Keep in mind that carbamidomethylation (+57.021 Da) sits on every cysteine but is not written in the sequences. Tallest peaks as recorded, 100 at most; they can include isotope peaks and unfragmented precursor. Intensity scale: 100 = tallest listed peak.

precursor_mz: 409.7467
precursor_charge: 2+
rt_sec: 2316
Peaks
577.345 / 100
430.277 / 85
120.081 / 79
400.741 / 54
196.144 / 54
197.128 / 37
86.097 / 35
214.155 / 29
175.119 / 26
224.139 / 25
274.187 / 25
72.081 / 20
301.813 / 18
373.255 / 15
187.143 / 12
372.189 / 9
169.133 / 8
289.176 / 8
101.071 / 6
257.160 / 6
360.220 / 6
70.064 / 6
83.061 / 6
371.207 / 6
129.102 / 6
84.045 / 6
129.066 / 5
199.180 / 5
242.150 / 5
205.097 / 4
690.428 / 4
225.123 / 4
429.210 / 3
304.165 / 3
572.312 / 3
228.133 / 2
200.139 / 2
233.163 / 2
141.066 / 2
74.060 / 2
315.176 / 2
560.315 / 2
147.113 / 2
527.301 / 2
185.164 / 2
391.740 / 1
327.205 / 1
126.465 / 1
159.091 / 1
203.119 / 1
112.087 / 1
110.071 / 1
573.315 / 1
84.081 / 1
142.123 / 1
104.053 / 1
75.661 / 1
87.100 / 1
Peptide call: QLFGVVR, probability 99%
Modifications: none; Molecular formula: C38H63N11O9; Precursor mass error: -2.7 ppm; Matched intensity: 74%; Bond coverage: 6 of 6; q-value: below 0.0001; Species: Sordaria macrospora
Peak annotations:
72.081,Imm-V
84.045,Imm-Q-NH3
86.097,Imm-L/I
87.100,Imm-L/I iso1
101.071,a1+
112.087,Imm-R-NH3
120.081,Imm-F
175.119,y1+
205.097,int. FG
214.155,a2+
224.139,b2-H2O+
225.123,b2-NH3+
242.150,b2+
257.160,y2-NH3+
274.187,y2+
289.176,y5++
304.165,int. FGV
371.207,b3-H2O+
372.189,b3-NH3+
373.255,y3+
400.741,precursor-H2O++
429.210,b4-NH3+
430.277,y4+
527.301,b5-H2O+
560.315,y5-NH3+
577.345,y5+
690.428,y6+

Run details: The specimen is from Sordaria macrospora. Sample conditions: strain: R19027 (wild type); genotype: wild type; genome: PRJNA391581; material: mycelium; time: 7 days; medium: BMM liquid medium; method: trypsin digestion, pH 8. Peptides were produced with trypsin as the protease.